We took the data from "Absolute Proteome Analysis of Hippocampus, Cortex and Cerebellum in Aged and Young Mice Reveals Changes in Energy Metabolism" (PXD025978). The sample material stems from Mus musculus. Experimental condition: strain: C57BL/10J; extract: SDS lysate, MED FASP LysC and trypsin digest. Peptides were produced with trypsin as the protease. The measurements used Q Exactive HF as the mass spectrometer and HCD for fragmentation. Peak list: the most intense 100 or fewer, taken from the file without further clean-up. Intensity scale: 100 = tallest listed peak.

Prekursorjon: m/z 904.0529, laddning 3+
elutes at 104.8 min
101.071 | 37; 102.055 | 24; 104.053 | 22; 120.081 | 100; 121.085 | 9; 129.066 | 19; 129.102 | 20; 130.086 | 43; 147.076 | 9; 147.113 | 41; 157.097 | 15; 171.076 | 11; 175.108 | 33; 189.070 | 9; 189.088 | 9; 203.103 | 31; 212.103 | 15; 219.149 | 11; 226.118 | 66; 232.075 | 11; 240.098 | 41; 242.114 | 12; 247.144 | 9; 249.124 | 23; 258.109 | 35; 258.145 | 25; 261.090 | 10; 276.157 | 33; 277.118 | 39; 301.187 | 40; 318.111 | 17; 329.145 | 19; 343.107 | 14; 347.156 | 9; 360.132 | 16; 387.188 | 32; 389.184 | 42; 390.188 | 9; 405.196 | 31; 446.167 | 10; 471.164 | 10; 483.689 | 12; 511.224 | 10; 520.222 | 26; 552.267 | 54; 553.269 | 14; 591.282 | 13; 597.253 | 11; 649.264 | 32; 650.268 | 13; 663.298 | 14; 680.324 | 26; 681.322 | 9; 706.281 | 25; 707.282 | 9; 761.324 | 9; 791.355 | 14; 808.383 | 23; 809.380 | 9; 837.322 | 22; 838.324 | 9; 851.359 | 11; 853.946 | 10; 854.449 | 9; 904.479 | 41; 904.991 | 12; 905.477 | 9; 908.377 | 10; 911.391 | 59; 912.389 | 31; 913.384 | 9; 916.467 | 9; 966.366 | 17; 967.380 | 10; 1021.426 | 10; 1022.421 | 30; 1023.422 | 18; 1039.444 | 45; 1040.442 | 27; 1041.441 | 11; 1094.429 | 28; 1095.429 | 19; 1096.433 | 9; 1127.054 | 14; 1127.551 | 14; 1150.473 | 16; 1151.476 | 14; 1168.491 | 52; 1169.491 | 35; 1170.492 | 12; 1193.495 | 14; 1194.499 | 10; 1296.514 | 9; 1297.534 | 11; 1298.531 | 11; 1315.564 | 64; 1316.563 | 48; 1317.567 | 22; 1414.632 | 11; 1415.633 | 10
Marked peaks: y1 147.113, y2 276.157, y3 405.196, y4 552.267, y5 680.324, y6 808.383, y7 911.391, y8 1039.444, y8^2 520.222, y9 1168.491, y10 1315.564, y11 1414.632, b2 203.103, b5 591.282, b7 851.359, b8 908.377, b11 1296.514, y1-H2O 129.102, y1-NH3 130.086, y2-H2O 258.145, y3-H2O 387.188, y5-NH3 663.298, y6-NH3 791.355, y8-NH3 1022.421, y8-H2O^2 511.224, y10-H2O 1297.534, y10-NH3 1298.531, a2 175.108, GM internal 189.070, VF-CO internal 219.149, PQ internal 226.118, QC internal 232.075, EQ-H2O internal 240.098, VF internal 247.144, FE-CO internal 249.124, EQ internal 258.109, ME internal 261.090, FE internal 277.118, MEG internal 318.111, QCQ internal 360.132, PQY internal 389.184, GMEQ internal 446.167, PQYME internal 649.264, Q immonium 101.071, E immonium 102.055, M immonium 104.053, F immonium 120.081, F immonium+i 121.085, PQY internal+i 390.188, y4+i 553.269, PQYME internal+i 650.268, y5+i 681.322, y6+i 809.380, y7+i 912.389, y8-NH3+i 1023.422, y8+i 1040.442, y8+2i 1041.441, y9+i 1169.491, y9+2i 1170.492, y10+i 1316.563, y10+2i 1317.567, y11+i 1415.633
Leading candidate: TTPQYMEGMEQVFEQCQQFEEK
P(correct): 99%
Formula: C116H172N28O41S3
Calculated monoisotopic mass: 2709.1397 Da
Error: -1.0 ppm
Share of listed intensity explained: 74%
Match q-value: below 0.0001
Organism: Mus musculus
Neutral mass: 2709.137 Da